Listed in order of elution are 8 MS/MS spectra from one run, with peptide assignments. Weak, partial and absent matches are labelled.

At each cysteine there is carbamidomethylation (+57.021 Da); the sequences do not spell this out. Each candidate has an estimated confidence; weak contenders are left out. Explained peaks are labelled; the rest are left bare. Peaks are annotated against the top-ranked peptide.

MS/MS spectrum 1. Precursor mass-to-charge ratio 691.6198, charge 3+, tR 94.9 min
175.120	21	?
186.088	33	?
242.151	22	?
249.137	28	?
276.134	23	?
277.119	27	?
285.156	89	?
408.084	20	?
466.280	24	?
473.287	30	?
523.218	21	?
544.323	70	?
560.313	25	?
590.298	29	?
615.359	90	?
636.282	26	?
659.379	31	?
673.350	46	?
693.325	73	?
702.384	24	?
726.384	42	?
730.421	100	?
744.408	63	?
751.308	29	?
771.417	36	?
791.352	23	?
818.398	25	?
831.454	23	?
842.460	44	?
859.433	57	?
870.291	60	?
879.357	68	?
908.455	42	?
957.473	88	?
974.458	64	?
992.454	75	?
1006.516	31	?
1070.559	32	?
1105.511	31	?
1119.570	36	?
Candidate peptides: no reliable match

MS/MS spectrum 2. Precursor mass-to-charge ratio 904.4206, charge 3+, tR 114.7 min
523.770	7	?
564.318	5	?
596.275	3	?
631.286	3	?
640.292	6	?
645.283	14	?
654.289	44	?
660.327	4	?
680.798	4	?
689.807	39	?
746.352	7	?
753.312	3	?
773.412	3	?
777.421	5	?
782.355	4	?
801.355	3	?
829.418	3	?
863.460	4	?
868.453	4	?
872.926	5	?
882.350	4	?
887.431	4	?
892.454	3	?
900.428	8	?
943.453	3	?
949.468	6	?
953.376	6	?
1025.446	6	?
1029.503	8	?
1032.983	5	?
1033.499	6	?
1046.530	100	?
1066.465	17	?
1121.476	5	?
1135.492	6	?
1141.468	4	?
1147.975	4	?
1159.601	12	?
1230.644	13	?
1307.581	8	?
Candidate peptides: no peptide assigned

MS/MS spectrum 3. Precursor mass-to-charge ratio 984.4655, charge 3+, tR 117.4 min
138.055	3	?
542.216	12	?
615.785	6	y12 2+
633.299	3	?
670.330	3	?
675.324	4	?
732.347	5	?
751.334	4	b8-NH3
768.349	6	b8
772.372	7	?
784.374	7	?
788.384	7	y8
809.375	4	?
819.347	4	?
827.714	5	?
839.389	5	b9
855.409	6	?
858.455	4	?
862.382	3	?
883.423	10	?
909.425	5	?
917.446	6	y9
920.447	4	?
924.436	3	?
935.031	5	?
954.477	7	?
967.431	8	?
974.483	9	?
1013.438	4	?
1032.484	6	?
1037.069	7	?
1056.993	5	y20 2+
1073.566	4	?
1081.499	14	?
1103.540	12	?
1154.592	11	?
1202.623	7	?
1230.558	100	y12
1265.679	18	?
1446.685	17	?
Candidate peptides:
1. AENAPDAVAPEMLAQNVPTDEAGQQDAAK, tentative

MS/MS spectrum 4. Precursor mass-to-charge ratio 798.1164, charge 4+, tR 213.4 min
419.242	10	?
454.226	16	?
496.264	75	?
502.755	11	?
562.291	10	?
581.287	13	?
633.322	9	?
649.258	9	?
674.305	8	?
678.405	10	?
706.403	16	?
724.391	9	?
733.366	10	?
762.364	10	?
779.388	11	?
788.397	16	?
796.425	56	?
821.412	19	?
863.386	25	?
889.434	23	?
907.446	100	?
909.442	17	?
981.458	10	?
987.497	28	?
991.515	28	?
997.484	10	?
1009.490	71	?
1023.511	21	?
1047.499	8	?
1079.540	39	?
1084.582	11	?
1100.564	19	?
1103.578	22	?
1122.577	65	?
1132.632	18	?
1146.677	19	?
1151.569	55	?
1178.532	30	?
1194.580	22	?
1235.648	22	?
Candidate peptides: unknown

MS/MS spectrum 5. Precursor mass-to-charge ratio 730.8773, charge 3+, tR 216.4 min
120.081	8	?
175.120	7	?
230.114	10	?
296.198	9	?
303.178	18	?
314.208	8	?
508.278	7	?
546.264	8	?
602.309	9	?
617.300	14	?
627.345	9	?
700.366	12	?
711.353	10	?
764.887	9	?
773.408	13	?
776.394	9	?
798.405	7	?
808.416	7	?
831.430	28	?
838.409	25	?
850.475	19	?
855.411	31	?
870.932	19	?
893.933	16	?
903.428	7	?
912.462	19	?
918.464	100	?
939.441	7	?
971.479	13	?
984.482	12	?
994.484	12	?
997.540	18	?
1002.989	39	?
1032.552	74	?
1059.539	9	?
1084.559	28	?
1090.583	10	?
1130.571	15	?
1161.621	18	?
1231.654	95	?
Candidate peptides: no peptide assigned
Several fragments fit a peptide of similar m/z: ILSLLSTLAAGDQR (2+, m/z 729.42): y1 175.12, y2 303.18, b3 314.21, y5 546.26, y6 617.30, y8 831.43, y9 918.46

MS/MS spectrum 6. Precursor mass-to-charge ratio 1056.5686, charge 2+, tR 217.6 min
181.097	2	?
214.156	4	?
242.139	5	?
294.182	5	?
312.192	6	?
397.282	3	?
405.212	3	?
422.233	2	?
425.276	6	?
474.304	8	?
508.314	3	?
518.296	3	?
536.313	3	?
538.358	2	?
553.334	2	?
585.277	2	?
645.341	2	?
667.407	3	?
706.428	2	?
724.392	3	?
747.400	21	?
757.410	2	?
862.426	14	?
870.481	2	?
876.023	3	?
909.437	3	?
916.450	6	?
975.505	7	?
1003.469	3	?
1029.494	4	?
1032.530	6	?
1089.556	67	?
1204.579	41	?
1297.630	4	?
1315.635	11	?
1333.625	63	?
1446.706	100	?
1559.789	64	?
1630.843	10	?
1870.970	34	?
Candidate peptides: unknown

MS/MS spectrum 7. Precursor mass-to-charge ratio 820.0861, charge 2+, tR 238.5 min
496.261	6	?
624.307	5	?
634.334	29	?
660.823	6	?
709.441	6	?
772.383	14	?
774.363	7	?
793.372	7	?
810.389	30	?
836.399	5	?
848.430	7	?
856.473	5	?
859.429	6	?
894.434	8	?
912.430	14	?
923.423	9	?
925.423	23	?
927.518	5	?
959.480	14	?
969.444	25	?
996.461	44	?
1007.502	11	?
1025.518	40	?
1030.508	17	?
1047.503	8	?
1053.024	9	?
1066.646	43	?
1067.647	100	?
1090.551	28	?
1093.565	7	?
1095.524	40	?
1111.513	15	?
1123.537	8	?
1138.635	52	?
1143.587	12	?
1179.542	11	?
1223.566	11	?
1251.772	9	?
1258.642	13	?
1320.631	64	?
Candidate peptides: no reliable match

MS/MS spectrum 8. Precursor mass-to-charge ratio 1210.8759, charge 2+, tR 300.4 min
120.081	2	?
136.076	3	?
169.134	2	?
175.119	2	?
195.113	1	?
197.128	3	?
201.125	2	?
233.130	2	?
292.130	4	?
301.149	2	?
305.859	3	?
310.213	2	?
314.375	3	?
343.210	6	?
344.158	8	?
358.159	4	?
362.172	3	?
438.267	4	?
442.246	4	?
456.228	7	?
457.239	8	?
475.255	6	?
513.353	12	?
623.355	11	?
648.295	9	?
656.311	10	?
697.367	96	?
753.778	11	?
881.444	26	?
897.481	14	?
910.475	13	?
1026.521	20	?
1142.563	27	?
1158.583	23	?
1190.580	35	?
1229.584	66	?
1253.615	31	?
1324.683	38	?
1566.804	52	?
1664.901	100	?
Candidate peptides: not identified

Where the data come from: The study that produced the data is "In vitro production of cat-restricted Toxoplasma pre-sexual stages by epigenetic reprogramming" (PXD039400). Species listed for the study: Homo sapiens and Toxoplasma gondii RH. Sample conditions: strain: RH AP2XII-1 mAID / AP2XI-2 mAID; material: infected human foreskin fibroblast cells; genotype: AP2XII-1 and AP2XI-2 conditional double knockdown (auxin-inducible degron); treatment: indole-3-acetic acid (AP2 depletion); time: 48 h; medium: DMEM with 10% fetal bovine serum. The sample was digested using trypsin. Measured on Q Exactive HF.